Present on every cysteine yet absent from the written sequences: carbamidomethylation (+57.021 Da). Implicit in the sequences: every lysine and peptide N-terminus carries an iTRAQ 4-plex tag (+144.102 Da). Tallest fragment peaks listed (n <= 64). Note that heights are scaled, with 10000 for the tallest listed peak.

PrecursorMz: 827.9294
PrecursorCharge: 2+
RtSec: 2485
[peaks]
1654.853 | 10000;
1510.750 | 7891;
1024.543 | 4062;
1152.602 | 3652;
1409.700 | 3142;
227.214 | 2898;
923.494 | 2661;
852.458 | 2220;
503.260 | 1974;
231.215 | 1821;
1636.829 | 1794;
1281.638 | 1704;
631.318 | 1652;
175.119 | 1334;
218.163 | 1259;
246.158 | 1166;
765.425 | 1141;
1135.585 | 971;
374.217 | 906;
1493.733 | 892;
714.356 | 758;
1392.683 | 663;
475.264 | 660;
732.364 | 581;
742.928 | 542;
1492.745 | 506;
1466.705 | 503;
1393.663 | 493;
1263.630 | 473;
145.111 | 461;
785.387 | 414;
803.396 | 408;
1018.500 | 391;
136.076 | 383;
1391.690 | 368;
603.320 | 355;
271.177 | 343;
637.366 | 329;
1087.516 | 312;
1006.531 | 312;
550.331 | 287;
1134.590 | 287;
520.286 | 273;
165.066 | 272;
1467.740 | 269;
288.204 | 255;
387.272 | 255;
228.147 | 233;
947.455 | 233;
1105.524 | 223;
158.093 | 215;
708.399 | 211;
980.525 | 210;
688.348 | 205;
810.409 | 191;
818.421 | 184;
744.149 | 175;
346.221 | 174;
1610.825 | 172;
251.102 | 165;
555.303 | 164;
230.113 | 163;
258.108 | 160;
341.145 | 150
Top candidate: TQEQTASGASYVLR
Confidence: very strong, 99%
Mods: only the fixed ones
Elemental formula: C67[13C]3H115N20[15N]O25
Explained intensity: 71%
Backbone bonds with an ion: 13 of 13
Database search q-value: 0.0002
Measured neutral mass: 1653.844 Da
Peaks accounted for:
* 136.076 = immonium Y
* 145.111 = cleaved tag
* 158.093 = y1-NH3
* 175.119 = y1
* 218.163 = a1
* 230.113 = int QT
* 246.158 = b1
* 251.102 = int SY
* 258.108 = int QE
* 271.177 = y2-NH3
* 288.204 = y2
* 346.221 = a2
* 374.217 = b2
* 387.272 = y3
* 475.264 = a3
* 503.260 = b3
* 550.331 = y4
* 603.320 = a4
* 631.318 = b4
* 637.366 = y5
* 708.399 = y6
* 714.356 = b5-H2O
* 732.364 = b5
* 765.425 = y7
* 785.387 = b6-H2O
* 803.396 = b6
* 852.458 = y8
* 923.494 = y9
* 947.455 = b8
* 1006.531 = y10-H2O
* 1018.500 = b9
* 1024.543 = y10
* 1087.516 = b10-H2O
* 1105.524 = b10
* 1134.590 = y11-H2O
* 1135.585 = y11-NH3
* 1152.602 = y11
* 1263.630 = y12-H2O
* 1281.638 = y12
* 1391.690 = y13-H2O
* 1392.683 = y13-NH3
* 1409.700 = y13
* 1654.853 = p

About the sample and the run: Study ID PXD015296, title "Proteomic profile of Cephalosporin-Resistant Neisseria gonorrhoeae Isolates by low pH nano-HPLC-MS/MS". The sample analysed here came from Neisseria gonorrhoeae. Cells grown 20 h on GC agar, lysed in urea/SDS with sonication, reduced, alkylated, acetone-precipitated, trypsin-digested, iTRAQ 4plex labelled and pooled; high-pH RP fractionation into 12 fractions; nano-LC C18 on Q Exactive. Recorded for this sample: material: cells; medium: GC agar; time: 20 h growth; extract: whole-cell lysate, tryptic peptides; itraq channels: reference strain ATCC 49226 (114) and three cephalosporin-resistant clinical isolates (115, 116, 117). The peptides come from proteins digested with trypsin. Measured on Q Exactive.